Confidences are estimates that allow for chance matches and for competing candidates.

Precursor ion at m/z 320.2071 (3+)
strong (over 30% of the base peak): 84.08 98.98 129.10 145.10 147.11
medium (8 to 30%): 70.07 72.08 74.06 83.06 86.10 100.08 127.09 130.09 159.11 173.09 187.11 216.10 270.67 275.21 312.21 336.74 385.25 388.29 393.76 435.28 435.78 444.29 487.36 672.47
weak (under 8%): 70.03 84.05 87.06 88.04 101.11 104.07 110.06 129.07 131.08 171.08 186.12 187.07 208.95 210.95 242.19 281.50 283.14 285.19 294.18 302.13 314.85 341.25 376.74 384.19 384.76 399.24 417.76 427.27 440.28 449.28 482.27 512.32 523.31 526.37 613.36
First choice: ATNGKVLKK (0.99)
Mods: none
Theoretical neutral mass: 957.5971 Da
Precursor error: +2.5 ppm
Intensity explained: 61%
Source protein: Interleukin-1 alpha (IL1A, P01583)
Protein positions: 75-83
Fragment assignments: 72.08 (immonium V), 74.06 (y1^2), 84.08 (immonium K-17), 86.10 (immonium L/I), 87.06 (immonium N), 101.11 (immonium K), 129.10 (y1-18), 130.09 (y1-17), 145.10 (a2), 147.11 (y1), 173.09 (b2), 275.21 (y2), 336.74 (y6^2), 341.25 (int KVL), 385.25 (y7-17^2), 388.29 (y3), 393.76 (y7^2), 399.24 (int NGKV), 435.28 (y8-18^2), 444.29 (y8^2), 487.36 (y4), 672.47 (y6)

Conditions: Source species: Homo sapiens. Sample details: material: glioblastoma cell line cells. These are HCD spectra.